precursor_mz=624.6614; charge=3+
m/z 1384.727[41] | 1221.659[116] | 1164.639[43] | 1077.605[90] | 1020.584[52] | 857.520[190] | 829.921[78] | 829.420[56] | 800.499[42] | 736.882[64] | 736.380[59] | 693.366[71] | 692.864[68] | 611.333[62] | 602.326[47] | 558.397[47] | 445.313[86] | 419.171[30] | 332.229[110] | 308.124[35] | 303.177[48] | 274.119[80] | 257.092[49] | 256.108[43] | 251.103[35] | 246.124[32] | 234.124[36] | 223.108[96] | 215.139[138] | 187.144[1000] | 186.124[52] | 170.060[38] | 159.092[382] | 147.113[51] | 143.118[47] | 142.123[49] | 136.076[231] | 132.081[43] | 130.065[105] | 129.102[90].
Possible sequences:
1) TIWSYGSGYGGNALLGKK: 0.99
PTMs: none
Formula: C86H130N22O25
Calculated monoisotopic mass: 1870.9577 Da
Explained intensity: 89%
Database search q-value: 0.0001
From protein: Phosphoenolpyruvate carboxykinase [GTP] (pckG, A3DJE3)
Species: Acetivibrio thermocellus
Neutral mass: 1870.962 Da
Ion assignments:
y1-H2O+	129.102
immonium Y	136.076
y1+	147.113
immonium W	159.092
internal GK	186.124
a2+	187.144
b2+	215.139
internal SY-CO	223.108
internal WS-CO	246.124
internal SY	251.103
internal WS-H2O	256.108
internal WS	274.119
internal SYG	308.124
y3+	332.229
y4+	445.313
y5+	558.397
y13-H2O++	602.326
y13++	611.333
y14++	692.864
y14++ isotope	693.366
y15++	736.380
y15++ isotope	736.882
y8+	800.499
y16++	829.420
y16++ isotope	829.921
y9+	857.520
y10+	1020.584
y11+	1077.605
y12+	1164.639
y13+	1221.659
y14+	1384.727

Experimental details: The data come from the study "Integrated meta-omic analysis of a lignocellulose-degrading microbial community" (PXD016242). Sample conditions: organism: SEM1b microbial consortium (Ruminiclostridium thermocellum, Coprothermobacter proteolyticus, Methanothermobacter thermautotrophicus and others); material: cells from culture; medium: spruce cellulose medium; time: 23 h. Protease for the digest: trypsin. MS instrument: Q Exactive | fragmentation: HCD.